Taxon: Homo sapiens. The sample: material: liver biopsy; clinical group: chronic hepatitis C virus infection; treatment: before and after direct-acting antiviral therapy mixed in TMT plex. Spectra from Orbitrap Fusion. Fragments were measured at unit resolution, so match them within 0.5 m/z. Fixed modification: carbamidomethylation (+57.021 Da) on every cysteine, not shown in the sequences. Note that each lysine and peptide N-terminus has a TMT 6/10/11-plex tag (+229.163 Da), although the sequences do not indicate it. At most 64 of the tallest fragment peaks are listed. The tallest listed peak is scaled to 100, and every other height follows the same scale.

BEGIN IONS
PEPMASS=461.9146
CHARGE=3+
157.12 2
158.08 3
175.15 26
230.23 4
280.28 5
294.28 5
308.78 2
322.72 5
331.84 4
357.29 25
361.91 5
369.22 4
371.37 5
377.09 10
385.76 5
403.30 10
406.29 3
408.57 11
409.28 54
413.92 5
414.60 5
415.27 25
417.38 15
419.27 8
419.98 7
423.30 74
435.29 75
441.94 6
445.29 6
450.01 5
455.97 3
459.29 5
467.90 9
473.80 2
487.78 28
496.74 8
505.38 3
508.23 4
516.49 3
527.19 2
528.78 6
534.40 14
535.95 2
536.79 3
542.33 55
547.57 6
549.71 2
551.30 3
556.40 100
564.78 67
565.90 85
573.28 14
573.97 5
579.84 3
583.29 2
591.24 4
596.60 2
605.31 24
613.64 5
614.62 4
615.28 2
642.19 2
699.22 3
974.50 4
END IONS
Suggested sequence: KGS[+79.9663]GFGHR
Conf.: 0.99
Alternative assignments: none in contention
Formula: C52[13C]8H97N16[15N]2O17P
Calculated mass: 1382.7226 Da
Precursor error: -0.4 ppm
Backbone bonds with an ion: 4 of 7
Taxon: Homo sapiens
Neutral mass: 1382.722 Da
Fragment annotation: 158.08 [y_1-NH3] | 175.15 [y_1] | 357.29 [b_3-H3PO4²⁺] | 369.22 [y_3] | 385.76 [b_4-H3PO4²⁺] | 459.29 [b_5-H3PO4²⁺] | 487.78 [b_6-H3PO4²⁺] | 508.23 [b_5²⁺] | 536.79 [b_6²⁺] | 556.40 [b_7-H3PO4²⁺] | 573.28 [y_5] | 605.31 [b_7²⁺] | 974.50 [b_6-H3PO4]